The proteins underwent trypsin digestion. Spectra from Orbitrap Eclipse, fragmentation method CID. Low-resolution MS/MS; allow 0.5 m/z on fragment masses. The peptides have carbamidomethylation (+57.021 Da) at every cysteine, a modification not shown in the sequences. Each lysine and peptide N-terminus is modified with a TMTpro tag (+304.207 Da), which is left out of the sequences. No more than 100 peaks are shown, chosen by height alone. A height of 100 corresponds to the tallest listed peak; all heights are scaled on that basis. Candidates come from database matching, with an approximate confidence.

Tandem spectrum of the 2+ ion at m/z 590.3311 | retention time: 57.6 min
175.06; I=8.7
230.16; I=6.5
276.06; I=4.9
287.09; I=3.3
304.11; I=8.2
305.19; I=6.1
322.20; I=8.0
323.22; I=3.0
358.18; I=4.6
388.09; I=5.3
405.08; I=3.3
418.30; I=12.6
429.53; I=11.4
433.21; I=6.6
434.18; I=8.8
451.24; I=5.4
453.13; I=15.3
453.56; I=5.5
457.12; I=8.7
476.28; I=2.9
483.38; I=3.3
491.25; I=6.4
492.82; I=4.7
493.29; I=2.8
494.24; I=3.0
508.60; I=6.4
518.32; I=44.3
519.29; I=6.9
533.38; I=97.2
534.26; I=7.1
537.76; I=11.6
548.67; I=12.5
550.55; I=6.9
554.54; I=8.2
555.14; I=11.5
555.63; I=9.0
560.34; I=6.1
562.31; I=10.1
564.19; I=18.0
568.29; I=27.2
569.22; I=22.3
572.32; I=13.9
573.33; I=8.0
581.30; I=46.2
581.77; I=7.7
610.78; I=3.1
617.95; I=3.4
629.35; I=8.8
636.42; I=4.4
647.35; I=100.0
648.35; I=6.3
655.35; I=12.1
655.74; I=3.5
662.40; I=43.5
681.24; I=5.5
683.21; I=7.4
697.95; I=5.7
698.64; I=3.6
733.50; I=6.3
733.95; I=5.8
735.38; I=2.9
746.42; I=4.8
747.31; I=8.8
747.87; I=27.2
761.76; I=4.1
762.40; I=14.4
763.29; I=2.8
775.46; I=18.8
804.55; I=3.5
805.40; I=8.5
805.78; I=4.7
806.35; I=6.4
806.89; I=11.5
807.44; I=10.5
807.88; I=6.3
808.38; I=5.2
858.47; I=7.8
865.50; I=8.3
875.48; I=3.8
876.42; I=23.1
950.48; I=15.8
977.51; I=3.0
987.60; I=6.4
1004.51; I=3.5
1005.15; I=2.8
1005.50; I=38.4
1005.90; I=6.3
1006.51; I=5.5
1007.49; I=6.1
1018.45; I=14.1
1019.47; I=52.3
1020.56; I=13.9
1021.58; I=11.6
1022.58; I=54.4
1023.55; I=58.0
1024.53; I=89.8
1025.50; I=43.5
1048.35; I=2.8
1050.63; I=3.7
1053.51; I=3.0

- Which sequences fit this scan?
  IDELTER (99%)

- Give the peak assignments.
  175.06 [y1], 304.11 [y2], 418.30 [b1], 518.32 [y4], 519.29 [y4 M+1], 533.38 [b2], 534.26 [b2 M+1], 581.30 [parent-H2O++], 629.35 [y5-H2O], 647.35 [y5], 648.35 [y5 M+1], 662.40 [b3], 762.40 [y6], 763.29 [y6 M+1], 775.46 [b4], 858.47 [b5-H2O], 876.42 [b5], 977.51 [a6], 987.60 [b6-H2O], 1005.50 [b6]

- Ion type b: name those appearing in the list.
  b1, b2, b3, b4, b5 and b6.